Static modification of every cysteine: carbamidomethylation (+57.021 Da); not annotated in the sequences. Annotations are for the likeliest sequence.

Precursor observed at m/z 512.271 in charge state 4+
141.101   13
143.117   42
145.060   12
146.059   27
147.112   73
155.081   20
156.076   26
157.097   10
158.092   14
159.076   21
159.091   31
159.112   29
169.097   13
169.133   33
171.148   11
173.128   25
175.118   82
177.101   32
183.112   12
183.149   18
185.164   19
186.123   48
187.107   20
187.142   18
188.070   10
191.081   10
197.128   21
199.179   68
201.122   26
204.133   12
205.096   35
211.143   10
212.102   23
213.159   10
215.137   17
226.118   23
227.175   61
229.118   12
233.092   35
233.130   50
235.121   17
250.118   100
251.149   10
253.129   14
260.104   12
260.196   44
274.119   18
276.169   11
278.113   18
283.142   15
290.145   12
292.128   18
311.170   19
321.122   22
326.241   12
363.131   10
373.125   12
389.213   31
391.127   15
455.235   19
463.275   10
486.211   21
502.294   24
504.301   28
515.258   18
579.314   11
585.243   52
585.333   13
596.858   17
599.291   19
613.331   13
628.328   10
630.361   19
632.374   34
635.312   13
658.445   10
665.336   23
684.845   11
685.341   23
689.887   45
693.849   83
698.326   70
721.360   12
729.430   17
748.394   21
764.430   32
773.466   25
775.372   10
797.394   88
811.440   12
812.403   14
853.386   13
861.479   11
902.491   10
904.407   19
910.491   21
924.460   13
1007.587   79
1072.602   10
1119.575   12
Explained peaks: 147.112 y1 +K, 260.196 y2 +L, 187.142 y3(2+) +L, 658.445 y6 +ATL, 773.466 y7 +D, 1007.587 y9 +PH, 504.301 y9(2+), 596.858 y11(2+) +GK, 632.374 y12(2+) +A, 689.887 y13(2+) +D, 811.440 y16(2+) +GSV, 278.113 b2 +NY, 260.104 b2-H2O, 250.118 a2, 274.119 int(FGS-H2O), 292.128 int(FGS), 635.312 int(PHDATL)
Proposed sequence: NYFGSVDAGKPHDATLLLK
Confidence: 0.99
PTMs: none; Calculated mass: 2045.0582 Da; Explained intensity: 23%; Bond coverage: 11 of 18; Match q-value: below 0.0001; Protein match: S-formylglutathione hydrolase (PHATRDRAFT_17427, B7FP91); Residues: 204-222; Order taken from the database: N1-Y2, G4-V6, G9-K10, P11-H12, A14-L16

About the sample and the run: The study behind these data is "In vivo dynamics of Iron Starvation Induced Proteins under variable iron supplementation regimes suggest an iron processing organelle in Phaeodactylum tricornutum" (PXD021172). The sample originates from Phaeodactylum tricornutum. The protease here was trypsin. Acquired on Q Exactive Plus.